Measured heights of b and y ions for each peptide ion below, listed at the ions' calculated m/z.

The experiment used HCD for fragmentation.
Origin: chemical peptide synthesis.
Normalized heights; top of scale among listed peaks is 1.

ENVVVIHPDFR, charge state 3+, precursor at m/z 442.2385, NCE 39
175.119	0.09 "y1"
244.093	0.07 "b2"
267.637	0.03 "y4^2+"
322.187	1.00 "y2"
336.167	0.17 "y5^2+"
343.161	0.01 "b3"
392.709	0.01 "y6^2+"
396.224	0.01 "b7^2+"
437.214	0.05 "y3"
442.230	0.02 "b4"
442.243	0.02 "y7^2+"
491.777	0.01 "y8^2+"
534.267	0.45 "y4"
671.326	0.15 "y5"
784.410	0.07 "y6"
883.478	0.04 "y7"
982.547	0.01 "y8"

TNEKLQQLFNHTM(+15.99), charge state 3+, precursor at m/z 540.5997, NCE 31
166.053	1.00 "y1"
216.098	0.18 "b2"
267.101	0.09 "y2"
333.139	0.05 "y5^2+"
345.140	0.05 "b3"
357.693	0.06 "b6^2+"
389.681	0.03 "y6^2+"
404.160	0.17 "y3"
421.722	0.07 "b7^2+"
473.235	0.01 "b4"
478.264	0.02 "b8^2+"
518.203	0.18 "y4"
586.320	0.05 "b5"
638.329	0.08 "y10^2+"
665.271	0.51 "y5"
677.349	0.03 "b11^2+"
702.851	0.17 "y11^2+"
714.378	0.12 "b6"
727.873	0.03 "b12^2+"
759.872	0.11 "y12^2+"
778.355	0.20 "y6"
842.437	0.10 "b7"
906.414	0.06 "y7"
1034.472	0.02 "y8"
1147.556	0.02 "y9"

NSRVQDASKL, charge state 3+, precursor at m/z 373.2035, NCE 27
132.102	0.15 "y1"
179.595	0.02 "b3^2+"
202.082	0.04 "b2"
209.637	0.07 "y4^2+"
229.130	0.04 "b4^2+"
260.197	0.40 "y2"
267.150	0.04 "y5^2+"
293.159	0.03 "b5^2+"
331.179	0.03 "y6^2+"
347.229	0.76 "y3"
350.672	0.02 "b6^2+"
358.183	0.15 "b3"
418.266	0.70 "y4"
457.252	0.23 "b4"
458.764	0.20 "y8^2+"
502.280	0.91 "y9^2+"
533.293	1.00 "y5"
585.310	0.03 "b5"
661.352	0.07 "y6"
700.337	0.08 "b6"
760.420	0.03 "y7"
771.374	0.03 "b7"
858.406	0.03 "b8"